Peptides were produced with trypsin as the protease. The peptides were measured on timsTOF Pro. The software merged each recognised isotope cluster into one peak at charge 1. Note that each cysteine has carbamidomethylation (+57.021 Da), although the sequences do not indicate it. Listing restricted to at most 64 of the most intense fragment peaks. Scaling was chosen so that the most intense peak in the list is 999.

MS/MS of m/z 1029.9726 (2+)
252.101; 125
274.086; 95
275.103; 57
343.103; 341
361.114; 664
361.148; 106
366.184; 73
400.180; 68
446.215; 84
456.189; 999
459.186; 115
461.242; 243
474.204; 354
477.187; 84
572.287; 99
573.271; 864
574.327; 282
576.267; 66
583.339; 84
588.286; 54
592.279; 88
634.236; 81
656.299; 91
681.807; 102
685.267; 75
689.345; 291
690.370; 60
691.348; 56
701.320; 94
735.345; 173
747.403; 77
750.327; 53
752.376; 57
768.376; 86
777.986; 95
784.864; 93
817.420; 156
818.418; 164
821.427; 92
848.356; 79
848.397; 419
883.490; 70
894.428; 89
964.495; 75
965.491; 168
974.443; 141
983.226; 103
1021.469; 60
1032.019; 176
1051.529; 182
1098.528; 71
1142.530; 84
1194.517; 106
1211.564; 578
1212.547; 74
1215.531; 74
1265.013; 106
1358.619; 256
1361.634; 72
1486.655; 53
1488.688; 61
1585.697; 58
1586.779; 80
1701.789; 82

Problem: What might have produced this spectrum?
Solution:
#1 [Acetyl]-ACSIVQFCSFQDLQSAR (confident)

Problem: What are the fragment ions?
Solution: 274.086 [b2]; 343.103 [b3-H2O]; 361.114 [b3]; 456.189 [b4-H2O]; 461.242 [y4]; 474.204 [b4]; 573.271 [b5]; 574.327 [y5]; 689.345 [y6]; 701.320 [b6]; 784.864 [y13-NH3++]; 817.420 [y7]; 818.418 [y7 M+1]; 848.397 [b7]; 964.495 [y8]; 1021.469 [p-NH3++]; 1051.529 [y9]; 1194.517 [y10-NH3]; 1211.564 [y10]; 1358.619 [y11]; 1486.655 [y12]

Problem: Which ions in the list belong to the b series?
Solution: b2, b3, b4, b5, b6 and b7.